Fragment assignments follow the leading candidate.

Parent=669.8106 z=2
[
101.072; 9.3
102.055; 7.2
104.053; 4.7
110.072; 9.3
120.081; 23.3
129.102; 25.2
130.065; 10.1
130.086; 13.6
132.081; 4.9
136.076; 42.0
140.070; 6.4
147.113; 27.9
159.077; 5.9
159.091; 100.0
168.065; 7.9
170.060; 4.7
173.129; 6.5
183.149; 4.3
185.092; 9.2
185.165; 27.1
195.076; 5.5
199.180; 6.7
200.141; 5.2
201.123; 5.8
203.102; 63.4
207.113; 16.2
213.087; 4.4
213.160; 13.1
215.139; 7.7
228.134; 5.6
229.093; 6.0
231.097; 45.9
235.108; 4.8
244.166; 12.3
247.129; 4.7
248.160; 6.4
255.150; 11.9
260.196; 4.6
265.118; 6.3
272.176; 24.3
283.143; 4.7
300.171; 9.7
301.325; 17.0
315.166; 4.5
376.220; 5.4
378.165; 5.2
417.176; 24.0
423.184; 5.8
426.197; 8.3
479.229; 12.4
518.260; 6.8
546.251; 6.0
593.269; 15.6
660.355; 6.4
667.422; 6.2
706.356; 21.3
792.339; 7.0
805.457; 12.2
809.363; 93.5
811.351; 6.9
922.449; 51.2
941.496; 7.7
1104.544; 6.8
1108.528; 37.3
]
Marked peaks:
* 101.072 = imm Q
* 102.055 = imm E
* 129.102 = y1-H2O
* 130.086 = y1-NH3
* 147.113 = y1
* 159.091 = imm W
* 200.141 = int. LN-CO
* 203.102 = a2
* 213.087 = b2-H2O
* 228.134 = int. LN
* 231.097 = b2
* 248.160 = y2
* 272.176 = int. WL-CO
* 300.171 = int. WL
* 376.220 = y3
* 417.176 = b3
* 479.229 = y4
* 546.251 = y9-NH3++
* 593.269 = y5
* 706.356 = y6
* 792.339 = y7-NH3
* 809.363 = y7
* 922.449 = y8
* 1108.528 = y9
Shortlist:
#1 TEWLCLNCQTK, probability 99%
Taxon: Mus musculus

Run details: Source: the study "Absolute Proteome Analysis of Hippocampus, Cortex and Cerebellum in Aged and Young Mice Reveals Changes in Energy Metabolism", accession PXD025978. Biological source: Mus musculus. Experimental condition: strain: C57BL/10J; extract: SDS lysate, MED FASP LysC and trypsin digest. Protease used: trypsin. Fragment spectra were generated by HCD and measured on Q Exactive HF.